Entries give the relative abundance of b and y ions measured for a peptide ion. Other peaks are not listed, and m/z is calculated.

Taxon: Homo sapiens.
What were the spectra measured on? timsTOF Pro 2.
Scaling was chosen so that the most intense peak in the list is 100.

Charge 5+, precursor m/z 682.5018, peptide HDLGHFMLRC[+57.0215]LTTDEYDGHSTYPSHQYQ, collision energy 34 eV
- (310.140,24) [y(2)]
- (354.167,66) [b(6)^2]
- (419.687,75) [b(7)^2]
- (438.198,34) [y(3)]
- (554.279,38) [b(9)^2]
- (555.746,86) [y(9)^2]
- (560.258,35) [b(5)]
- (624.276,29) [y(10)^2]
- (652.786,51) [y(11)^2]
- (707.326,39) [b(6)]
- (710.300,63) [y(12)^2]
- (741.361,19) [b(12)^2]
- (759.342,50) [y(6)]
- (791.831,65) [y(13)^2]
- (791.885,68) [b(13)^2]
- (849.398,88) [b(14)^2]
- (913.919,63) [b(15)^2]
- (922.405,45) [y(7)]
- (964.390,59) [y(16)^2]
- (1023.453,40) [y(8)]
- (1081.475,48) [b(18)^2]
- (1110.485,100) [y(9)]
- (1150.005,37) [b(19)^2]
- (1193.521,45) [b(20)^2]
- (1247.544,29) [y(10)]
- (1304.565,62) [y(11)]
- (1374.103,5) [b(23)^2]
- (1419.592,46) [y(12)]
- (1582.656,5) [y(13)]

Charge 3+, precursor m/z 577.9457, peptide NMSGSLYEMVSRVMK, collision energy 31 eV
- (246.091,52) [b(2)]
- (333.123,40) [b(3)]
- (377.222,73) [y(3)]
- (490.257,70) [y(8)^2]
- (533.323,77) [y(4)]
- (571.788,48) [y(9)^2]
- (620.355,55) [y(5)]
- (628.331,38) [y(10)^2]
- (671.846,62) [y(11)^2]
- (700.357,75) [y(12)^2]
- (719.423,38) [y(6)]
- (743.873,100) [y(13)^2]
- (809.393,63) [y(14)^2]
- (850.464,37) [y(7)]
- (979.506,49) [y(8)]
- (1142.570,61) [y(9)]
- (1255.654,17) [y(10)]
- (1342.686,25) [y(11)]
- (1399.707,53) [y(12)]

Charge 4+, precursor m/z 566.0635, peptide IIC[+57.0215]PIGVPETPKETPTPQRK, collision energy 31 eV
- (387.206,13) [b(3)]
- (528.325,17) [y(4)]
- (591.336,46) [y(10)^2]
- (629.373,20) [y(5)]
- (641.859,37) [y(11)^2]
- (654.364,25) [b(6)]
- (706.381,60) [y(12)^2]
- (726.426,36) [y(6)]
- (754.907,53) [y(13)^2]
- (804.441,30) [y(14)^2]
- (827.473,18) [y(7)]
- (832.952,100) [y(15)^2]
- (867.461,22) [b(16)^2]
- (889.494,42) [y(16)^2]
- (956.516,19) [y(8)]
- (1084.611,18) [y(9)]
- (1177.629,10) [b(11)]
- (1181.664,31) [y(10)]
- (1282.711,17) [y(11)]
- (1508.807,8) [y(13)]